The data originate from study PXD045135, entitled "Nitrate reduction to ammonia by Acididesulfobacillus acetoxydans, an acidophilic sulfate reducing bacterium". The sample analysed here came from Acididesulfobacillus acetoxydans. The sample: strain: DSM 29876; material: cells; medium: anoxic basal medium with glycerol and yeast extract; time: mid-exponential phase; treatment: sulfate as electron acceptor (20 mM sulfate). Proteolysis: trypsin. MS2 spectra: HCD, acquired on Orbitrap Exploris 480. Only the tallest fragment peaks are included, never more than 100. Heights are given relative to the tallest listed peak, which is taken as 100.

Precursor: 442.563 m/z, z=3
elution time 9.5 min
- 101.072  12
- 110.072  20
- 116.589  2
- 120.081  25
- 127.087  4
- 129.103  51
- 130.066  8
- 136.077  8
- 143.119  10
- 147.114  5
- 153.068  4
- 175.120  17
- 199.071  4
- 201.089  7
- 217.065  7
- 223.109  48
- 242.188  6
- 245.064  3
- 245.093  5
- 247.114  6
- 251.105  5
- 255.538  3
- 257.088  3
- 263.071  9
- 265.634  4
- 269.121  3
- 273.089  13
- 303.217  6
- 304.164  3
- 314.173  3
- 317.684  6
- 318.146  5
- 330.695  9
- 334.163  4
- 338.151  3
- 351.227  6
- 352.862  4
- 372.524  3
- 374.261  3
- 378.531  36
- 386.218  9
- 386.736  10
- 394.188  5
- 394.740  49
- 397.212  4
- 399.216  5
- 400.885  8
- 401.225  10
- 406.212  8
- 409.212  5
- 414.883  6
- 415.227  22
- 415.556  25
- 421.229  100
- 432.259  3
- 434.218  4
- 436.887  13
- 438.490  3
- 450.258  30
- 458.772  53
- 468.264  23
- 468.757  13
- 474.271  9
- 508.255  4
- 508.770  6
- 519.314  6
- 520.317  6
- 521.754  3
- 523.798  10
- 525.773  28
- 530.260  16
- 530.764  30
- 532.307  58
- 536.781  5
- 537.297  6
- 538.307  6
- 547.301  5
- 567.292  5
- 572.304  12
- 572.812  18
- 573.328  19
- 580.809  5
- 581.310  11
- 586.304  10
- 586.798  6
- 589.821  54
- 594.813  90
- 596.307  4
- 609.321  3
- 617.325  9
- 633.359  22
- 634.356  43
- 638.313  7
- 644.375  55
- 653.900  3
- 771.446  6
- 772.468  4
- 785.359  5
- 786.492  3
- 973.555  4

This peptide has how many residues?
Length: 10 residues.

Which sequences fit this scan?
M(ox)DFQSRLERK
Match probability: 0.99
Other possibilities: none in contention

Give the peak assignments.
- 101.07: Q immonium
- 120.08: F immonium
- 129.10: y1-H2O
- 147.11: y1
- 199.07: b2-CH4SO
- 263.07: b2
- 303.22: y2
- 351.23: y5++
- 394.74: y6++
- 421.23: precursor-CH4SO+++
- 432.26: y3
- 436.89: precursor-NH3+++
- 450.26: y7-NH3++
- 458.77: y7++
- 523.80: y8-NH3++
- 532.31: y8++
- 580.81: y9-H2O++
- 581.31: y9-NH3++
- 589.82: y9++
- 771.45: y6-NH3

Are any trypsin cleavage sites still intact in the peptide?
2, namely after R6 and R9.

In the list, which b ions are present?
b2.

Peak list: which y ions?
y1, y2, y3, y5, y6, y7, y8 and y9.